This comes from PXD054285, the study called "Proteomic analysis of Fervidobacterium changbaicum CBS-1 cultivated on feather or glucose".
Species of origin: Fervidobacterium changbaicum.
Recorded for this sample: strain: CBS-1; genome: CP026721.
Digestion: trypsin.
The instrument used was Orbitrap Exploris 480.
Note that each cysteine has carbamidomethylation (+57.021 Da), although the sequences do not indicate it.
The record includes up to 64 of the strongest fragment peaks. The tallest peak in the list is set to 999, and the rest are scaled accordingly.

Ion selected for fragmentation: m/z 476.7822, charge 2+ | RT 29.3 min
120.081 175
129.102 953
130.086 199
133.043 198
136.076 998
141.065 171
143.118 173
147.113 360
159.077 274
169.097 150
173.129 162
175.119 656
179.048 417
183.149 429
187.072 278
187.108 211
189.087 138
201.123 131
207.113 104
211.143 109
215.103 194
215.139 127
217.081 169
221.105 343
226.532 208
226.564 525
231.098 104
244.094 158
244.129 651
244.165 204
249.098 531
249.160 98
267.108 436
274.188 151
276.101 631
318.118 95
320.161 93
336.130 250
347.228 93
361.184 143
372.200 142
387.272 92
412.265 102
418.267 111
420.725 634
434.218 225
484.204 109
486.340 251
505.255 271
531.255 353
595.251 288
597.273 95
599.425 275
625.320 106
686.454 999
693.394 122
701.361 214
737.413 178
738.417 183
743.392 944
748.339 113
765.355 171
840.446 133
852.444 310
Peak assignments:
| m/z | ion |
|---|---|
| 686.454 | y6+ |
| 175.119 | y1+ |
| 249.098 | b2-H2O+ |
| 267.108 | b2+ |
| 599.425 | y5+ |
| 486.340 | y4+ |
| 336.130 | b3-H2O+ |
| 274.188 | y2+ |
| 412.265 | y7++ |
| 387.272 | y3+ |
Candidate: EHSIVLVR (confident)
Modified residues: none; Precursor mass error: -0.3 ppm; Share of listed intensity explained: 21%; Bonds covered: 7 of 7; Protein: Small ribosomal subunit protein uS12 (rpsL, A0ABX5QSE3); Organism: Fervidobacterium changbaicum; Peptide ends: one end was not made by the enzyme